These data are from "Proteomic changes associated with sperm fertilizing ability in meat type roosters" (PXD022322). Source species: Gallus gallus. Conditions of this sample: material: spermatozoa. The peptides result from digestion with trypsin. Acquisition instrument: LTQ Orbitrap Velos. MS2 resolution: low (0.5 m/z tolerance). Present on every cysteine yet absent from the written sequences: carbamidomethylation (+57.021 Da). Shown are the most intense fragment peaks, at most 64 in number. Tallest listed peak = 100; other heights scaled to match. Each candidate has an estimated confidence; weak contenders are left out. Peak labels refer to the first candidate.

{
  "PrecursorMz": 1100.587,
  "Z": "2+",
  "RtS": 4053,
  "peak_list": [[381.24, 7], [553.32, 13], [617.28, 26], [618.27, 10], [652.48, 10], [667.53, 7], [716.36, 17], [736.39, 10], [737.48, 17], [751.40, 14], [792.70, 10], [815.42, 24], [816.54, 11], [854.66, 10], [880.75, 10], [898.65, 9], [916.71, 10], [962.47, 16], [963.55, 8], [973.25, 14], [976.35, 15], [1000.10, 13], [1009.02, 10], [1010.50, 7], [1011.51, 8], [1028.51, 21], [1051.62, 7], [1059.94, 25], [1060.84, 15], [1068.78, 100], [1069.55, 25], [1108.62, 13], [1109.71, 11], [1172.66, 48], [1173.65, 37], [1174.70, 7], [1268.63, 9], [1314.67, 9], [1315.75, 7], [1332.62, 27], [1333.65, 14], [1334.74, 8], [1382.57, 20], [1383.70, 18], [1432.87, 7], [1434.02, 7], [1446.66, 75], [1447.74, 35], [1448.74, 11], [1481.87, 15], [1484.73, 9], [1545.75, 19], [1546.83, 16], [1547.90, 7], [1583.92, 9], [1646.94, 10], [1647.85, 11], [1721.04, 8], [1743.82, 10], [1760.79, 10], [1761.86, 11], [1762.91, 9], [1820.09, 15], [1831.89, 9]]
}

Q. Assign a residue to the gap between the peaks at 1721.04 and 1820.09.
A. The difference is 99.05, which corresponds to valine (V), residue mass 99.07.

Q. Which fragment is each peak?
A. 381.24 -> y3 +M(ox)SK, 617.28 -> y5 +HV, 716.36 -> y6 +V, 815.42 -> y7 +V, 962.47 -> y8 +F, 1172.66 -> y10 +PL, 1332.62 -> y11 +C, 1446.66 -> y12 +N, 1545.75 -> y13 +V, 1646.94 -> y14 +T, 1760.79 -> y15 +N, 1831.89 -> y16 +A, 916.71 -> y16 2+, 973.25 -> y17 2+ +I, 1028.51 -> b10, 1484.73 -> b14, 1583.92 -> b15 +V, 1721.04 -> b16 +H, 1820.09 -> b17 +V, 1314.67 -> y11-H2O, 1743.82 -> y15-NH3, 736.39 -> b8-H2O, 737.48 -> b8-NH3, 1010.50 -> b10-H2O, 1011.51 -> b10-NH3, 1108.62 -> b11-NH3, 618.27 -> y5 13C, 816.54 -> y7 13C, 963.55 -> y8 13C, 1109.71 -> b11-NH3 13C, 1173.65 -> y10 13C, 1315.75 -> y11-H2O 13C, 1333.65 -> y11 13C, 1447.74 -> y12 13C, 1546.83 -> y13 13C, 1647.85 -> y14 13C, 1761.86 -> y15 13C

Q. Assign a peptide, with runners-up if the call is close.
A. {"AIAIANTVNCPLFVVHVM(ox)SK": "near certain"}

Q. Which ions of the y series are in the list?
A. y3, y5, y6, y7, y8, y10, y11, y12, y13, y14, y15, y16 and y17.